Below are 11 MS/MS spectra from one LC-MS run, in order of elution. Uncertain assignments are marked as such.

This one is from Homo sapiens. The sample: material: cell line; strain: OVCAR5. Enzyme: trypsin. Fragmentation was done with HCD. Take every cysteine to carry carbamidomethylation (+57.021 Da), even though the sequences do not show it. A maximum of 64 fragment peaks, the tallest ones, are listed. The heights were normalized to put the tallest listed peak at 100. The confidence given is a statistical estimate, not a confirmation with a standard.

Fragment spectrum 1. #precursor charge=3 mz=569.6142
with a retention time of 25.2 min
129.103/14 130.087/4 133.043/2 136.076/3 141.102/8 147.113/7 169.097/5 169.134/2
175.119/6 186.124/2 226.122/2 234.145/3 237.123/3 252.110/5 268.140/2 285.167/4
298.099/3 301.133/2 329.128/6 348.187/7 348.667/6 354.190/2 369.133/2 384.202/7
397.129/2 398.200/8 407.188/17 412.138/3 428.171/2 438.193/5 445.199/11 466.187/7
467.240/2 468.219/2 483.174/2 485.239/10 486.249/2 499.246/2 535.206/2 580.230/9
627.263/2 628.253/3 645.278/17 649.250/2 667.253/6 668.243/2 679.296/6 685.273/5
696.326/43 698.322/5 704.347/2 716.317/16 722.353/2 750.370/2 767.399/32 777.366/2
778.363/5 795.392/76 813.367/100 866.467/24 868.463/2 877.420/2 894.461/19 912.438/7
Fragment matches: 129.103 [y1-H2O+], 130.087 [y1-NH3+], 133.043 [immonium C(cam)], 141.102 [internal PA-CO], 147.113 [y1+], 169.097 [internal PA], 234.145 [y2+], 252.110 [internal HN], 268.140 [b2-NH3+], 285.167 [b2+], 298.099 [internal CH], 329.128 [internal PAC], 348.187 [y3+], 348.667 [b6++], 369.133 [internal ACH], 398.200 [b7++], 407.188 [y7++], 412.138 [internal CHN], 428.171 [b3-NH3+], 445.199 [b3+], 466.187 [internal PACH], 467.240 [y4-H2O+], 468.219 [y4-NH3+], 483.174 [internal ACHN], 580.230 [internal PACHN], 627.263 [y5-H2O+], 628.253 [y5-NH3+], 645.278 [y5+], 679.296 [b6-NH3+], 696.326 [b6+], 716.317 [y6+], 767.399 [a7+], 778.363 [b7-NH3+], 795.392 [b7+], 813.367 [y7+], 866.467 [a8+], 894.461 [b8+], 912.438 [y8+]
Best candidate: QRCPPGVVPACHNSK
Match probability: 99%
Precursor mass error: +3.9 ppm | Matched intensity: 86% | Order not shown by the fragments: Q1-R2, P4-G6, C11-H12

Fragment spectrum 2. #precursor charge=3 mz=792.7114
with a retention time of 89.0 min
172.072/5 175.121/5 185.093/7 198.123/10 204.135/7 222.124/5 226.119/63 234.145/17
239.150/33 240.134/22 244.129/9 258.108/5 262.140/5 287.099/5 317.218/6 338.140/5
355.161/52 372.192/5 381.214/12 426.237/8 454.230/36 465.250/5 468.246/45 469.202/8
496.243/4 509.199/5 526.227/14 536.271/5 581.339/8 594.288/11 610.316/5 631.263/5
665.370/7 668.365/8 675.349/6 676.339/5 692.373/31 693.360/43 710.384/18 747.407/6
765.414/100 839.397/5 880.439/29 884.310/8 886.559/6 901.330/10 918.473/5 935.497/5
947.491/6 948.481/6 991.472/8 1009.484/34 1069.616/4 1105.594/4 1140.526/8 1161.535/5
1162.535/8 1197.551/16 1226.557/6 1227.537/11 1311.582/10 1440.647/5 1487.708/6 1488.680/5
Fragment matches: 172.072 [internal NG], 185.093 [internal PS], 198.123 [internal PQ-CO], 226.119 [internal PQ], 234.145 [y2+], 239.150 [b2-H2O+], 240.134 [b2-NH3+], 258.108 [internal QE], 355.161 [internal PQE], 381.214 [y3+], 454.230 [internal PQEV], 465.250 [b4-NH3+], 468.246 [y4+], 469.202 [internal PQEN], 496.243 [y9-H2O++], 526.227 [internal PQENG], 594.288 [b5-NH3+], 668.365 [y6+], 692.373 [b6-H2O+], 693.360 [b6-NH3+], 710.384 [b6+], 747.407 [y7-H2O+], 765.414 [y7+], 880.439 [y8+], 918.473 [b8-NH3+], 935.497 [b8+], 991.472 [y9-H2O+], 1009.484 [y9+], 1140.526 [y10+], 1197.551 [y11+], 1311.582 [y12+]
Best candidate: QKPQEVPQENGMEDPSISFSK at M+1
Match probability: 85%
Matched intensity: 77% | Order not shown by the fragments: Q1-V6, P7-Q8, S16-I17, S20-K21

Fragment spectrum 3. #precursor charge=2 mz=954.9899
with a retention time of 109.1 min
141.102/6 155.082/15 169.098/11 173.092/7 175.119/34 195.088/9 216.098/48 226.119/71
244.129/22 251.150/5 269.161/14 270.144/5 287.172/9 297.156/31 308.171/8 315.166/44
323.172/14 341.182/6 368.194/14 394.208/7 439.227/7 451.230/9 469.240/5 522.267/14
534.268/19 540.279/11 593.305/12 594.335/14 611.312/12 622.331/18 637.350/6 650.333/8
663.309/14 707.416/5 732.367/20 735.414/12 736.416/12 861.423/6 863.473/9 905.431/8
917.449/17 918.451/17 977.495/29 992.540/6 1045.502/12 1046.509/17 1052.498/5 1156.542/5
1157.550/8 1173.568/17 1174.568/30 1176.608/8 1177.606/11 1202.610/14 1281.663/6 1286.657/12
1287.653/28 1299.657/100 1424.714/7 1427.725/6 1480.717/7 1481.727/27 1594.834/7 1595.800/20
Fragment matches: 175.119 [y1+], 216.098 [b2+], 226.119 [internal GAP], 270.144 [internal APT], 287.172 [a3+], 297.156 [b3-H2O+], 308.171 [internal LGH], 315.166 [b3+], 534.268 [y4+], 594.335 [a6+], 622.331 [b6+], 707.416 [a7+], 732.367 [y6+], 735.414 [b7+], 736.416 [b7+ isotope], 863.473 [b8+], 917.449 [y9+], 918.451 [y9+ isotope], 1045.502 [y10+], 1046.509 [y10+ isotope], 1156.542 [y11-NH3+], 1157.550 [y11-NH3+ isotope], 1173.568 [y11+], 1174.568 [y11+ isotope], 1176.608 [b12+], 1177.606 [b12+ isotope], 1286.657 [y12+], 1287.653 [y12+ isotope], 1480.717 [y14+], 1481.727 [y14+ isotope]
Best candidate: TNVLGHLQQGGAPTPFDR at M+1
Match probability: 90%
Matched intensity: 56% | Order not shown by the fragments: T1-N2, G5-H6, G10-A12, P13-T14, P15-D17

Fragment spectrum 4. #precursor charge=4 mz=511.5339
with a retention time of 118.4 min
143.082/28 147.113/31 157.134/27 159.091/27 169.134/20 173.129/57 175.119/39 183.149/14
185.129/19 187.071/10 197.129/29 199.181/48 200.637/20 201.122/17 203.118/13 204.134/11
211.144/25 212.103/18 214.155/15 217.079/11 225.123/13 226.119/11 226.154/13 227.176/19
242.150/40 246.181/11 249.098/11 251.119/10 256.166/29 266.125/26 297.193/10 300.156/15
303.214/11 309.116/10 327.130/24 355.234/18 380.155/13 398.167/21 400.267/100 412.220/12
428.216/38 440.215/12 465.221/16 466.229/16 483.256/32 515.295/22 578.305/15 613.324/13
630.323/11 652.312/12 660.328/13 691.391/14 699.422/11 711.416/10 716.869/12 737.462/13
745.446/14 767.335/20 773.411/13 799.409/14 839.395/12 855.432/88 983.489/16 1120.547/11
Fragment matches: 143.082 [b2+], 175.119 [y1+], 200.637 [y3++], 256.166 [b3+], 303.214 [y2+], 355.234 [internal LLQ], 400.267 [y3+], 428.216 [y7++], 465.221 [internal AQHQ], 515.295 [y4+], 630.323 [y5+], 660.328 [y11++], 716.869 [y12++], 773.411 [y13++], 855.432 [y7+], 983.489 [y8+], 1120.547 [y9+]
Best candidate: AALLQLLAQHQPQDDPKR at M+1
Match probability: 90%
Matched intensity: 36% | Order not shown by the fragments: L4-Q5, A8-Q9, P12-Q13

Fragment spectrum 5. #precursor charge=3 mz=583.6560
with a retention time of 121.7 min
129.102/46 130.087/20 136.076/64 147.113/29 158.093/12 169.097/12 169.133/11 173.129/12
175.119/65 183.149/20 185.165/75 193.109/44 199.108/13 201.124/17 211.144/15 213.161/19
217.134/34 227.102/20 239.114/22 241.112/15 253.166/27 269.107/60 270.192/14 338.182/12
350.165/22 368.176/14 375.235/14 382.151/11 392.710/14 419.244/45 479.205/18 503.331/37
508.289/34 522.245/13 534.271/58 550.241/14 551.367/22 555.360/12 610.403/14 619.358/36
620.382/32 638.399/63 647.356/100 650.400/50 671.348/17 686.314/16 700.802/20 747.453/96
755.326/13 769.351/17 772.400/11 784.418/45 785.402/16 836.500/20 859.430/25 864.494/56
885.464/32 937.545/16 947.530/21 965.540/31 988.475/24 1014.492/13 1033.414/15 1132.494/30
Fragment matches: 158.093 [y1-NH3+], 175.119 [y1+], 253.166 [b2-NH3+], 270.192 [b2+], 392.710 [y6++], 419.244 [y3+], 534.271 [y4+], 551.367 [b5+], 610.403 [a6+], 620.382 [b6-H2O+], 638.399 [b6+], 647.356 [y5+], 784.418 [y6+], 836.500 [a8+], 864.494 [b8+], 885.464 [y7+], 937.545 [a9+], 947.530 [b9-H2O+], 965.540 [b9+]
Best candidate: LRLPASPETHLDMLR
Match probability: 99%
Precursor mass error: +3.3 ppm | Matched intensity: 37% | Order not shown by the fragments: L1-R2, L3-A5, P7-E8, M13-L14

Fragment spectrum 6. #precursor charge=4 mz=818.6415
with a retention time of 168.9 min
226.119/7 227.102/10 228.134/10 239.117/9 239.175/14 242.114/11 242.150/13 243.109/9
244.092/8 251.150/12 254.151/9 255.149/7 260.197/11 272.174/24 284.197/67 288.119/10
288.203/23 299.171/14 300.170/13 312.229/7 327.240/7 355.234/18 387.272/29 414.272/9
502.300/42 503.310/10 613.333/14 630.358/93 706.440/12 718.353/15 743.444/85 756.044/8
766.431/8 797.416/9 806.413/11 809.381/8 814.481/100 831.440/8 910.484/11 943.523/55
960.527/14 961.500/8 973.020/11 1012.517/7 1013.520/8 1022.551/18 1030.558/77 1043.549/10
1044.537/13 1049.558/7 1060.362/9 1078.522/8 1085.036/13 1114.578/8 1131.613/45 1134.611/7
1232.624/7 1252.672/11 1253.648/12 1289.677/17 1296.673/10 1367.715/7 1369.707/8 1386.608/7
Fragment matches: 228.134 [internal IGG], 239.117 [internal HT], 242.150 [internal IQ], 243.109 [internal GGQ], 244.092 [internal NE], 284.197 [b3+], 288.119 [internal SEA], 288.203 [y2+], 327.240 [a4+], 355.234 [b4+], 387.272 [y3+], 502.300 [y4+], 613.333 [y5-NH3+], 630.358 [y5+], 743.444 [y6+], 814.481 [y7+], 943.523 [y8+], 1013.520 [y9-NH3+], 1030.558 [y9+], 1114.578 [y10-NH3+], 1131.613 [y10+], 1289.677 [y12+]
Best candidate: AVLASMDNENMHTPDIGGQGTTSEAIQDVIR at M+1
Match probability: 90%
Matched intensity: 63% | Order not shown by the fragments: A1-L3, S5-Q19, G20-T21, I30-R31

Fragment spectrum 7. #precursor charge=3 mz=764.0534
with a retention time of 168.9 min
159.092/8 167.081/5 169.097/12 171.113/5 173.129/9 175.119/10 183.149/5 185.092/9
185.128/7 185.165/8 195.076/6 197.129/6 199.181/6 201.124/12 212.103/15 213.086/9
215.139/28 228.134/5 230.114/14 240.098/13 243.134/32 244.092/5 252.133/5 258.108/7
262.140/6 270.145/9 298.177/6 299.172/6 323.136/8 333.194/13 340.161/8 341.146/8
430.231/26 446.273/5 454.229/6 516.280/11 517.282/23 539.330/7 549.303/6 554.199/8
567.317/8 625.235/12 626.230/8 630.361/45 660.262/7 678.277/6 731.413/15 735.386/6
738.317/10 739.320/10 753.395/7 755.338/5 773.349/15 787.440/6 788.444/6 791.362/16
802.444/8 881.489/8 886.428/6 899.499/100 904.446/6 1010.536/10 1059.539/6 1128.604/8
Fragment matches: 159.092 [immonium W], 167.081 [internal PS-H2O], 169.097 [internal PA], 173.129 [internal SL-CO], 185.092 [internal PS], 201.124 [internal SL], 212.103 [internal QT-H2O], 215.139 [a2+], 230.114 [internal QT], 240.098 [internal EQ-H2O], 243.134 [b2+], 252.133 [internal PAT-H2O], 258.108 [internal EQ], 270.145 [internal PAT], 298.177 [internal PSL], 333.194 [y2+], 446.273 [y3+], 454.229 [internal PATPS], 516.280 [y4-NH3+], 517.282 [y4-NH3+ isotope], 567.317 [internal PATPSL], 630.361 [y5+], 660.262 [b6-H2O+], 678.277 [b6+], 731.413 [y6+], 773.349 [b7-H2O+], 791.362 [b7+], 802.444 [y7+], 881.489 [y8-H2O+], 886.428 [b8-H2O+], 899.499 [y8+], 904.446 [b8+], 1010.536 [y9-NH3+], 1128.604 [y10+]
Best candidate: IETSCSLLEQTQPATPSLWK at M+1
Match probability: 90%
Matched intensity: 68% | Order not shown by the fragments: I1-E2, T3-S6, E9-Q10, T11-Q12, P16-S17, W19-K20

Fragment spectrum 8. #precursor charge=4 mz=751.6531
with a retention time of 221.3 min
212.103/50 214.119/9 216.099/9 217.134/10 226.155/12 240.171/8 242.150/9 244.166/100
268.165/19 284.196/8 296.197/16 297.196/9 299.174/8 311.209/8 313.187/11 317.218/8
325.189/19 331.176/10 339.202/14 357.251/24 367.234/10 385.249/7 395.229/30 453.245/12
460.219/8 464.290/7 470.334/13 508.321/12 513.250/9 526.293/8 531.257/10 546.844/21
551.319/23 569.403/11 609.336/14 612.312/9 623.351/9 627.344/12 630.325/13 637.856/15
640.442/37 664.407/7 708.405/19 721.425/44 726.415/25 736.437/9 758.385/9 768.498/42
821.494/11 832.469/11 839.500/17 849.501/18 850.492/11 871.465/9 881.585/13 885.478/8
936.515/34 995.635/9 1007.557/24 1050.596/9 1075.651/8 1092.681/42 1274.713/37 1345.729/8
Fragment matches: 212.103 [b3+], 242.150 [internal GLA], 268.165 [internal PGL], 299.174 [internal AVQ], 313.187 [internal LAQ], 317.218 [y3+], 339.202 [internal APGL], 460.219 [b5+], 464.290 [y4+], 513.250 [b6-H2O+], 531.257 [b6+], 551.319 [y5+], 612.312 [b7-H2O+], 630.325 [b7+], 637.856 [y13++], 664.407 [y6+], 721.425 [y7+], 758.385 [b8+], 871.465 [b9+], 936.515 [y9+], 1007.557 [y10+], 1274.713 [y13+]
Best candidate: GGPFTAVQITN(deam)TTGLAQAPGLASQGISFGIK
Match probability: 40%
Next best: GGPFTAVQITNTTGLAQAPGLASQGISFGIK at M+1 (40%); GGPFTAVQITNTTGLAQ(deam)APGLASQGISFGIK (20%)

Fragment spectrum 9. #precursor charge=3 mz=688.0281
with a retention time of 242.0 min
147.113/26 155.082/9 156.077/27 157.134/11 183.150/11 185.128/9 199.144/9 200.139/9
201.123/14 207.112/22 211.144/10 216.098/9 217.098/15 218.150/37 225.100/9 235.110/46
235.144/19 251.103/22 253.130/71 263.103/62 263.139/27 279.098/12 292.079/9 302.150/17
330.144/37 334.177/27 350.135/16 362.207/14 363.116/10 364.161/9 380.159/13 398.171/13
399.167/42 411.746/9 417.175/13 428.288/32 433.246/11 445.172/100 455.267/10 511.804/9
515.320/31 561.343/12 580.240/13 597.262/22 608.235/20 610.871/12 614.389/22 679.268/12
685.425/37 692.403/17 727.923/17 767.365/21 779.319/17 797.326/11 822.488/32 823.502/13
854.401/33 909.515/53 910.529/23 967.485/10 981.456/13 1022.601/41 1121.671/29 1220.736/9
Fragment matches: 147.113 [y1+], 155.082 [a2+], 157.134 [internal IA-CO], 183.150 [internal PI-CO], 185.128 [internal IA], 199.144 [internal VV], 200.139 [y2-H2O+], 201.123 [y2-NH3+], 207.112 [internal YA-CO], 211.144 [internal PI], 218.150 [y2+], 225.100 [internal SH], 235.110 [internal YA], 235.144 [internal YV-CO], 251.103 [internal DY-CO], 263.103 [internal FD], 263.139 [internal YV], 279.098 [internal DY], 302.150 [a3+], 330.144 [b3+], 334.177 [internal AYV], 350.135 [internal DYA], 362.207 [internal YVV], 398.171 [internal YAY], 411.746 [y8++], 417.175 [a4+], 428.288 [y4+], 433.246 [internal AYVV], 445.172 [b4+], 455.267 [y9++], 511.804 [y10++], 515.320 [y5+], 561.343 [y11++], 580.240 [a5+], 608.235 [b5+], 610.871 [y12++], 614.389 [y6+], 679.268 [b6+], 685.425 [y7+], 692.403 [y13++], 727.923 [y14++], 822.488 [y8+], 909.515 [y9+], 1022.601 [y10+], 1121.671 [y11+], 1220.736 [y12+]
Best candidate: (pyro)-QAFDYAYVVLSHAVSPIAK
Match probability: 99%
Precursor mass error: +2.6 ppm | Matched intensity: 74% | Order not shown by the fragments: Q1-F3, P16-I17

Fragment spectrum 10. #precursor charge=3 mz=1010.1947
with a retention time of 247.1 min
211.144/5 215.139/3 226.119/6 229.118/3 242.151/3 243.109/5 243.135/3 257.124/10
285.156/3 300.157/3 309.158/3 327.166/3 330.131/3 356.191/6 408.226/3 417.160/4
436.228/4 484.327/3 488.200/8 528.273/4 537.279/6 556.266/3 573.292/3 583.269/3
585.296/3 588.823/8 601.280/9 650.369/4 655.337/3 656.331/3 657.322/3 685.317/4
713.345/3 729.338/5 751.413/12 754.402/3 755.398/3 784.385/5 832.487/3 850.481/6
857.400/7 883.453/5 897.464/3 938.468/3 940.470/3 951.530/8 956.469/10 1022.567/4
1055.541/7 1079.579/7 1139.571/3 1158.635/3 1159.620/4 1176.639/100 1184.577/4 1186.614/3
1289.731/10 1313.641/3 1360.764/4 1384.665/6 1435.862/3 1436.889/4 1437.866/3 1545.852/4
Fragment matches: 211.144 [internal LP], 215.139 [internal TL], 226.119 [internal PGA], 229.118 [internal VE], 242.151 [internal LQ], 257.124 [internal QQ], 285.156 [internal VGQ], 300.157 [internal DAL], 327.166 [internal PGAT], 330.131 [internal DVD], 356.191 [internal QQV], 417.160 [b4+], 436.228 [y4+], 488.200 [b5+], 537.279 [y5+], 573.292 [a6+], 583.269 [b6-H2O+], 588.823 [y12++], 601.280 [b6+], 650.369 [y6+], 729.338 [b7+], 751.413 [y7+], 850.481 [y8+], 857.400 [b8+], 938.468 [b9-H2O+], 951.530 [y9+], 956.469 [b9+], 1022.567 [y10+], 1055.541 [b10+], 1079.579 [y11+], 1158.635 [y12-H2O+], 1159.620 [y12-NH3+], 1176.639 [y12+], 1184.577 [b11+], 1289.731 [y13+], 1313.641 [b12+], 1360.764 [y14+], 1384.665 [b13+], 1545.852 [y16+]
Best candidate: SDVDALQQVVEEAVGQALPGATVTLTGGFR
Match probability: 99%
Precursor mass error: +3.6 ppm | Matched intensity: 78% | Order not shown by the fragments: S1-D4, G15-Q16, G27-R30

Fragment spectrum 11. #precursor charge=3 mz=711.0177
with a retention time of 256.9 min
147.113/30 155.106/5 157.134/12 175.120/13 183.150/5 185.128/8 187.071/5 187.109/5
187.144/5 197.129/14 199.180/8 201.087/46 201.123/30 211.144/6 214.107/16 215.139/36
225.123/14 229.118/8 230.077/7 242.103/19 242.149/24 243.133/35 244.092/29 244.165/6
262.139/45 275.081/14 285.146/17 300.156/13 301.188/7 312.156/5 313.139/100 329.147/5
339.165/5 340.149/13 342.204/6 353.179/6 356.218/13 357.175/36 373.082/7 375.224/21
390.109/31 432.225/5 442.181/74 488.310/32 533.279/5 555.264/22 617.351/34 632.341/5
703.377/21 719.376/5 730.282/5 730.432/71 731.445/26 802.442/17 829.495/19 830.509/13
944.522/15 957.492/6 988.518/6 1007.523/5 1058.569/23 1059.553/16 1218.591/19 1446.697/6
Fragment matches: 147.113 [y1+], 215.139 [a2+], 225.123 [b2-H2O+], 243.133 [b2+], 262.139 [y2+], 329.147 [internal NDV], 342.204 [internal VLE], 356.218 [internal LEL], 375.224 [y3+], 390.109 [internal CND], 488.310 [y4+], 617.351 [y5+], 730.432 [y6+], 829.495 [y7+], 944.522 [y8+], 1058.569 [y9+], 1218.591 [y10+], 1446.697 [y12+]
Best candidate: IEAELQ(deam)DICNDVLELLDK
Match probability: 70%
Next best: IEAELQDICNDVLELLDK at M+1 (15%)